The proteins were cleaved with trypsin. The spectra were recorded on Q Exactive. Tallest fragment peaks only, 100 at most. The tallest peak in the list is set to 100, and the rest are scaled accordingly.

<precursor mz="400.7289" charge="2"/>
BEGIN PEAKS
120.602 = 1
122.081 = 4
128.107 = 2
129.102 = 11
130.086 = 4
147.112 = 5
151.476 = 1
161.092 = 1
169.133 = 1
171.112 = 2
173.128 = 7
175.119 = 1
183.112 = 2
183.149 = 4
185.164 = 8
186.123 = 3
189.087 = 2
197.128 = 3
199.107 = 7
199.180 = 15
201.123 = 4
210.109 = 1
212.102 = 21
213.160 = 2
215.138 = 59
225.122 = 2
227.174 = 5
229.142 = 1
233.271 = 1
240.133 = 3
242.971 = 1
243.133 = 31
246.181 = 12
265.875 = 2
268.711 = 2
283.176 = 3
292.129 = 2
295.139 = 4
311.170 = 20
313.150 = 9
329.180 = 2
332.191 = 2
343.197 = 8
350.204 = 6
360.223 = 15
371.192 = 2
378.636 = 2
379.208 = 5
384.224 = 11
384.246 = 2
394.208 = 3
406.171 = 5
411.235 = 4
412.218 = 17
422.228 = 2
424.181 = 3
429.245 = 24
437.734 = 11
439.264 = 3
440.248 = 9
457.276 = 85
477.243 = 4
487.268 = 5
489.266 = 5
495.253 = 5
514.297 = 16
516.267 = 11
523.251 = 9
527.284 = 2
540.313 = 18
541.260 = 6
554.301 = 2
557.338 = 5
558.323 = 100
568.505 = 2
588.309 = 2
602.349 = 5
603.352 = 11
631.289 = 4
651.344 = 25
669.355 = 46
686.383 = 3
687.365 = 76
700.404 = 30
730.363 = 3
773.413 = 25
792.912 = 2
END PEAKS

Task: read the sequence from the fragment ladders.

The precursor at m/z 400.7289 with charge 2+ has a neutral mass of 799.443 Da.

Reading the y ions from the C-terminus, with water plus a proton (19.018) as the start:
y1 147.112: +128.094 = K
y2 246.181: +99.069 = V
y3 360.223: +114.042 = N
y4 457.276: +97.053 = P
y5 558.323: +101.047 = T
y6 687.365: +129.042 = E
End of the y ladder to MH+: 113.09 = L/I

The match is the peptide IETPNVK. Its calculated mass is 799.444 Da. The ladders do not distinguish L from I.

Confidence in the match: 0.99
Peak assignments: y1-18 at 129.10, y1-17 at 130.09, y1 at 147.11, int. TP-28 at 171.11, int. TP at 199.11, int. PN at 212.10, a2 at 215.14, b2-18 at 225.12, y4^2 at 229.14, b2 at 243.13, y2 at 246.18, int. TPN-18 at 295.14, int. PNV at 311.17, int. TPN at 313.15, y3-17 at 343.20, y3 at 360.22, int. TPNV at 412.22, y4-18 at 439.26, y4-17 at 440.25, y4 at 457.28, y5-18 at 540.31, y5 at 558.32, y6-18 at 669.36, y6 at 687.37